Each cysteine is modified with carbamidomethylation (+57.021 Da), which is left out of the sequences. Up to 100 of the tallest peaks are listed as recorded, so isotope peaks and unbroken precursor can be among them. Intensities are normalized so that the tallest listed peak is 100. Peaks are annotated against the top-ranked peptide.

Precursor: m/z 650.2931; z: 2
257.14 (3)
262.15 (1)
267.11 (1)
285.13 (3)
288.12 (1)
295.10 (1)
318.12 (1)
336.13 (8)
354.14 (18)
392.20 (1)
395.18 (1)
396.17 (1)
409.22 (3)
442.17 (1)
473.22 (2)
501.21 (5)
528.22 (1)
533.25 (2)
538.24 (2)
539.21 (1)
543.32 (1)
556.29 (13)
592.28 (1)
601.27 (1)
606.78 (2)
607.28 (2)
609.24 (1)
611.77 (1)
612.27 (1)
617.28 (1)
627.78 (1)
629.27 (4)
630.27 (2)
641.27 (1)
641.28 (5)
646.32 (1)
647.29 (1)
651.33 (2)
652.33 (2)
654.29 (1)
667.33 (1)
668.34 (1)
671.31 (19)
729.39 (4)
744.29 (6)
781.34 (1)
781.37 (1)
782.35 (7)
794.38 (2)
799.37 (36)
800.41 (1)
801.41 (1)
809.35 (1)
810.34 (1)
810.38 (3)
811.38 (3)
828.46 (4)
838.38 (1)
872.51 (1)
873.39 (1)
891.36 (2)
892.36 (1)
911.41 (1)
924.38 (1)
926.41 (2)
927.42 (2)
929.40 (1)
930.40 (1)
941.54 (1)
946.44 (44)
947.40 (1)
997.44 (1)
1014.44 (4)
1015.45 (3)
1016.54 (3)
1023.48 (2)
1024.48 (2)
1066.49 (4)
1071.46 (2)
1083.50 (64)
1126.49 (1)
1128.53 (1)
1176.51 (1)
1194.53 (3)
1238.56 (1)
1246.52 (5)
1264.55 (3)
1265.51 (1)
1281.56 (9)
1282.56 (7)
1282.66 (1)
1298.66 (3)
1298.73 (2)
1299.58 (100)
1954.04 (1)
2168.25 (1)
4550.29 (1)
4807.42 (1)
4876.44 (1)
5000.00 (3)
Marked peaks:
262.15,y(2) +SR
409.22,y(3) +F
556.29,y(4) +F
671.31,y(5) +D
799.37,y(6) +Q
946.44,y(7) +F
1083.50,y(8) +H
606.78,y(9) 2+ +E
354.14,b(3) +SEH
501.21,b(4) +F
629.27,b(5) +Q
744.29,b(6) +D
891.36,b(7) +F
392.20,y(3)-NH3
654.29,y(5)-NH3
781.37,y(6)-H2O
782.35,y(6)-NH3
1066.49,y(8)-NH3
533.25,y(8)-H2O 2+
1194.53,y(9)-H2O
336.13,b(3)-H2O
473.22,a(4)
601.27,a(5)
641.28,precursor-H2O 2+
1299.58,precursor
257.14,int(HF-CO)
267.11,int(EH)
285.13,int(HF)
528.22,int(HFQD)
607.28,y(9) 2+ isotope
630.27,b(5) isotope
892.36,b(7) isotope
First choice: SEHFQDFFSR (0.99)
Modified residues: none
Theoretical neutral mass: 1298.5680 Da
Error: +2.8 ppm
Explained intensity: 77%
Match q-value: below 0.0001
Neutral mass: 1298.572 Da
Order not shown by the fragments: S9-R10

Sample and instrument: The sample was obtained from Adineta vaga. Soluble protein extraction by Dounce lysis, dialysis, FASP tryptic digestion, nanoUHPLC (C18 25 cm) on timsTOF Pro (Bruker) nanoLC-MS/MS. Proteolytic enzyme: trypsin. MS used: timsTOF Pro.